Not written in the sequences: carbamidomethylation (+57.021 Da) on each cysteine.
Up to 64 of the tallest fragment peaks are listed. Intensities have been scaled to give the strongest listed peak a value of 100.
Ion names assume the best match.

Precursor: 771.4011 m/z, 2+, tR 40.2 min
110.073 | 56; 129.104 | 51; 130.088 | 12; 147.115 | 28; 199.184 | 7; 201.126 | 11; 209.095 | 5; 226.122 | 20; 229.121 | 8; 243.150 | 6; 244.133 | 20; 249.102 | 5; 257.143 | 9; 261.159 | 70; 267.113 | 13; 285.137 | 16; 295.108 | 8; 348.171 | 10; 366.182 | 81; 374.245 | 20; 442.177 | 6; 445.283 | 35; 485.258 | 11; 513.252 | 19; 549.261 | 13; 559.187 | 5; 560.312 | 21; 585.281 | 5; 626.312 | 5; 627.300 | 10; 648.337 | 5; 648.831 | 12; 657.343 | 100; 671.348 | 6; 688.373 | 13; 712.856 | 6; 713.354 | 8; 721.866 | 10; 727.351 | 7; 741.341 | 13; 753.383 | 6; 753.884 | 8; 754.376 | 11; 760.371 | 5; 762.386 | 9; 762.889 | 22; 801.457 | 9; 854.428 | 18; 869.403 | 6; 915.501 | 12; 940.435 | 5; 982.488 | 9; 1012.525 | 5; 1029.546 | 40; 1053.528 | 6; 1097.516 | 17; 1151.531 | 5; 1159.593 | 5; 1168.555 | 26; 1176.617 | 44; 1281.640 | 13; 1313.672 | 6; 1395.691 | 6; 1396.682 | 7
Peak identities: imm. H 110.073, y1-H2O 129.104, y1-NH3 130.088, y1 147.115, a2 201.126, b2 229.121, y2-H2O 243.150, y2-NH3 244.133, internal-EH-H2O 249.102, internal-HF-CO 257.143, y2 261.159, internal-EH 267.113, internal-HF 285.137, b3-H2O 348.171, b3 366.182, y3 374.245, y4 445.283, a4 485.258, b4 513.252, b9²⁺ 549.261, y5 560.312, b5 627.300, y11-H2O²⁺ 648.337, y11-NH3²⁺ 648.831, y11²⁺ 657.343, y6-NH3 671.348, y6 688.373, y12-H2O²⁺ 712.856, y12-NH3²⁺ 713.354, y12²⁺ 721.866, b6 741.341, precursor-NH3²⁺ 762.889, y7 801.457, b7 854.428, y8 915.501, b8 982.488, y9-NH3 1012.525, y9 1029.546, b9 1097.516, b10-NH3 1151.531, y10-NH3 1159.593, b10 1168.555, y10 1176.617, b11 1281.640, y11 1313.672, b12 1395.691, b12+i 1396.682
First choice: VEHFNNLQDALNK, 99%
Modifications: none
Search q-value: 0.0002
Measured neutral mass: 1540.788 Da

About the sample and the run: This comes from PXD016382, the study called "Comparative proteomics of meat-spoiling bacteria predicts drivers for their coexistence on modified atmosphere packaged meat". Digestion of the proteins employed trypsin. MS instrument: Q Exactive HF-X | fragmentation: HCD.